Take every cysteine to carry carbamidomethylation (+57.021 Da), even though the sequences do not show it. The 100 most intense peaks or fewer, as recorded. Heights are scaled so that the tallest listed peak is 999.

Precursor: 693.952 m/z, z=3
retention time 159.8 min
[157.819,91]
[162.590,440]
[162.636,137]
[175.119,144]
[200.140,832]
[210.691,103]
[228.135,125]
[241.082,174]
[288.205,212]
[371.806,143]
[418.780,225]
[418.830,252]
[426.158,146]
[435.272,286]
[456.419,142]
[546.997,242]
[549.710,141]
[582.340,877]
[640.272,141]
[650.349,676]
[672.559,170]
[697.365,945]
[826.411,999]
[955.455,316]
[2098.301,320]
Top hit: NLLEEDS[Phospho]DEEEDFFLR
Reliability: firm, 99%
Calculated monoisotopic mass: 2078.8358 Da; Matched intensity: 57%; Source protein: Vesicle-associated membrane protein 4-like isoform X2 (LOC113121139, A0A6P6RP16); Observed mass: 2078.834 Da
Explained peaks:
y1	175.119
a2	200.140
b2	228.135
y2	288.205
y3	435.272
y4	582.340
y5	697.365
y6	826.411
y7	955.455

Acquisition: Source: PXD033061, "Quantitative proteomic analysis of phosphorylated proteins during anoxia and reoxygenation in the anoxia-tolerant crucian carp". This sample is of Carassius carassius origin. Recorded for this sample: material: brain; extract: phosphopeptides (TiO2 enrichment). The sample was digested using trypsin. Recorded on Q Exactive.